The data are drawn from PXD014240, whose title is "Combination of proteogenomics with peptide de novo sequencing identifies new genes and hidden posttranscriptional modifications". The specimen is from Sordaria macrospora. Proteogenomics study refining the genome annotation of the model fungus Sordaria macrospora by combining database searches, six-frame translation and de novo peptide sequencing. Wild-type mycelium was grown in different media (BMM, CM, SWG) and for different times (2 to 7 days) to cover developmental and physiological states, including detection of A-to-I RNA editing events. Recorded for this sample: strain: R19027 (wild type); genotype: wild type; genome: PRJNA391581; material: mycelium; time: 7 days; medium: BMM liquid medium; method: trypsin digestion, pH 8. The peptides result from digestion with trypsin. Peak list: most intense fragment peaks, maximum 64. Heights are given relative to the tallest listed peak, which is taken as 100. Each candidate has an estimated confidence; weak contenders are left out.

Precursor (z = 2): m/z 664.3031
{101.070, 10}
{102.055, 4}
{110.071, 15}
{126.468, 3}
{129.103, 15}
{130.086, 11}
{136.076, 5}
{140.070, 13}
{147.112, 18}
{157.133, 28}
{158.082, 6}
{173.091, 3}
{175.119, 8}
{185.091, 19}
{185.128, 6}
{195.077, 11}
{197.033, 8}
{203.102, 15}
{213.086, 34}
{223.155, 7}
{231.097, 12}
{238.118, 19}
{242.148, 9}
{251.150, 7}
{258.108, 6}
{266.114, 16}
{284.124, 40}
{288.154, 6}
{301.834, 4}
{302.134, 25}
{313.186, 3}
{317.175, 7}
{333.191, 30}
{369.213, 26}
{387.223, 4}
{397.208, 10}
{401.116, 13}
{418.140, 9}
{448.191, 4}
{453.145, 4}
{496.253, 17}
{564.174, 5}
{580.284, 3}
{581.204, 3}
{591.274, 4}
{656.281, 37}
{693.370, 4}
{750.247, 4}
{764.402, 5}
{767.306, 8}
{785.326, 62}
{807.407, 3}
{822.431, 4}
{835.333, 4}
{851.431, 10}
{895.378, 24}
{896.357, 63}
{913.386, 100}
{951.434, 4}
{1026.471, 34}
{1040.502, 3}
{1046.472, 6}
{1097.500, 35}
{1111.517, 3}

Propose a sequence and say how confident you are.
ETAIQEC[+57.0215]YWK
Estimated confidence: confident

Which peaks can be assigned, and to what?
101.070	immonium Q
102.055	a1
129.103	y1-H2O
130.086	y1-NH3
136.076	immonium Y
147.112	y1
157.133	AI-CO internal
173.091	TA internal
185.128	AI internal
203.102	a2
213.086	b2-H2O
231.097	b2
242.148	IQ internal
258.108	QE internal
284.124	b3-H2O
302.134	b3
313.186	AIQ internal
333.191	y2
397.208	b4-H2O
418.140	QEC[+57.0215] internal
448.191	y6-H2O^2
453.145	EC[+57.0215]Y internal
496.253	y3
581.204	QEC[+57.0215]Y internal
656.281	y4
785.326	y5
895.378	y6-H2O
896.357	y6-NH3
913.386	y6
1026.471	y7
1097.500	y8

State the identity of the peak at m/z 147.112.
At m/z 147.112 the ion is y1, which denotes the last residue (K), charge 1+.